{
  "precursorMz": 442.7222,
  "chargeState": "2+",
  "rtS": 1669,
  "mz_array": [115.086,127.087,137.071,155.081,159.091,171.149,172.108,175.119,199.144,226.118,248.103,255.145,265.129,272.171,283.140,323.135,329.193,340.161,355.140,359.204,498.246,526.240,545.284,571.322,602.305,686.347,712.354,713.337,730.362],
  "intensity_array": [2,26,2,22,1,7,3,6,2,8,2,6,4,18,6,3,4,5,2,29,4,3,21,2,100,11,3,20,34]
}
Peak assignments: y1 +R at 175.119, y2 +P at 272.171, y3 +S at 359.204, y4 +W at 545.284, y5 +G at 602.305, y6 +Q at 730.362, b2 +GP at 155.081, b3 +Q at 283.140, b4 +G at 340.161, b5 +W at 526.240, y6-H2O at 712.354, y6-NH3 at 713.337, b2-H2O at 137.071, b3-H2O at 265.129, b4-NH3 at 323.135, a2 at 127.087, a3 at 255.145, a5 at 498.246, PQ internal at 226.118, immonium W at 159.091
Hits:
* GPQGWSPR [0.99]
Calculated monoisotopic mass: 883.4300 Da
Protein: dCTP pyrophosphatase 1 (DCTPP1, Q9H773)
Residues: 80-87
Organism: Homo sapiens

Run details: The sample originates from Homo sapiens. Fragmentation by HCD.